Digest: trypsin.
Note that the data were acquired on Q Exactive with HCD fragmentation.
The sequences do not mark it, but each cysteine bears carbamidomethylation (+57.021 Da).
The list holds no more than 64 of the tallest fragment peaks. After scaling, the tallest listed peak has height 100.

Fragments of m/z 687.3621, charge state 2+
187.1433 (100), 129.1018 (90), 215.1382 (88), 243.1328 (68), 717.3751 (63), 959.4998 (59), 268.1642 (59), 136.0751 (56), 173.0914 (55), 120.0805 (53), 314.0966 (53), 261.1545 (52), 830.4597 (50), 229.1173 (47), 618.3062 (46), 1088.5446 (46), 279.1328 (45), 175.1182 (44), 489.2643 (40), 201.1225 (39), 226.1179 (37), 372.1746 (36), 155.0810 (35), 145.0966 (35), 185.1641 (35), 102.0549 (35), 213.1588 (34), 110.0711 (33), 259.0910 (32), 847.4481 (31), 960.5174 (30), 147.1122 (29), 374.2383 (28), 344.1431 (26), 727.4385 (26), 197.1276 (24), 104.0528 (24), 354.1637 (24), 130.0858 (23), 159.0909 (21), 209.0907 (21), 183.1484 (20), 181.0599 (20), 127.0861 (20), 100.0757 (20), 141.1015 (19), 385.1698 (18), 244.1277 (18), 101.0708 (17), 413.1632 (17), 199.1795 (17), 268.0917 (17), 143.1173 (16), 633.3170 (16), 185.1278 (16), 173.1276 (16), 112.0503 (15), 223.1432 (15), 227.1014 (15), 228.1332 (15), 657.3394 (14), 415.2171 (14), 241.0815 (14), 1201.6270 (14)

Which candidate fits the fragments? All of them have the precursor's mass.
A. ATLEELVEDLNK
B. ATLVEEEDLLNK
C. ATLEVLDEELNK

A; ATLEELVEDLNK.

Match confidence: 0.99
Fragment assignments: 102.0549 = Imm-E | 129.1018 = y1-H2O | 130.0858 = y1-NH3 | 145.0966 = a2 | 147.1122 = y1 | 155.0810 = b2-H2O | 173.0914 = b2 | 244.1277 = y2-NH3 | 261.1545 = y2 | 268.1642 = b3-H2O | 344.1431 = internal VED | 354.1637 = internal LEE-H2O | 372.1746 = internal LEE | 374.2383 = y3 | 415.2171 = b4 | 489.2643 = y4 | 618.3062 = y5 | 657.3394 = b6 | 717.3751 = y6 | 830.4597 = y7 | 959.4998 = y8 | 1088.5446 = y9 | 1201.6270 = y10